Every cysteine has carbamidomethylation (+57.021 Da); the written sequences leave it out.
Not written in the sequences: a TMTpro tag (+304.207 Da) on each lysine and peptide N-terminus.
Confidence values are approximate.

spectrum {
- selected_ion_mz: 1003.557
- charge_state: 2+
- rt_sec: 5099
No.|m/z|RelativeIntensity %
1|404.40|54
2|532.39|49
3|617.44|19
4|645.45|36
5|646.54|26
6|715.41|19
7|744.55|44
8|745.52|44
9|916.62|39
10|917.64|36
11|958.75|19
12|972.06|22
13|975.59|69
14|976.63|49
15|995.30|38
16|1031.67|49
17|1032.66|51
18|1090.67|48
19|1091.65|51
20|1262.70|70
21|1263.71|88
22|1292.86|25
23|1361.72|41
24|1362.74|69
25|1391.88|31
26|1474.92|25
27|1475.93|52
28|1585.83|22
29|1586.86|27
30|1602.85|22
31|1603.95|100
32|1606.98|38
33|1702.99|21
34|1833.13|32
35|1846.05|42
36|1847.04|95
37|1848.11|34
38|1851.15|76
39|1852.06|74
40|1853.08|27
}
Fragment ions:
715.41: y6
975.59: y8 +LF
1090.67: y9 +D
1262.70: y11 +GD
1361.72: y12 +V
1602.85: y14 +QI
404.40: b1 +V
532.39: b2 +Q
645.45: b3 +I
744.55: b4 +V
916.62: b6 +GD
1031.67: b7 +D
1702.99: b13
1585.83: y14-NH3
617.44: a3
1474.92: b11-NH3 or y13
976.63: y8 13C
Suggested sequence: VQIVGDDLFVTNPER (0.45); or VQLVGDDLFVTNPER (0.45)

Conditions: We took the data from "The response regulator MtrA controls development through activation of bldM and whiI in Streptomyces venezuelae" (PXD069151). Sample origin: Streptomyces venezuelae. Sample details: strain: NRRL B-65442; material: mycelium from agar colonies; time: 5 days; mixed channels: wild type and mtrA deletion, each on MYM agar and R2YE agar; genome: NZ_CP018074.1. Proteins were proteolysed with trypsin. The measurements used Orbitrap Eclipse as the mass spectrometer and CID for fragmentation. Fragment tolerance: 0.5 m/z.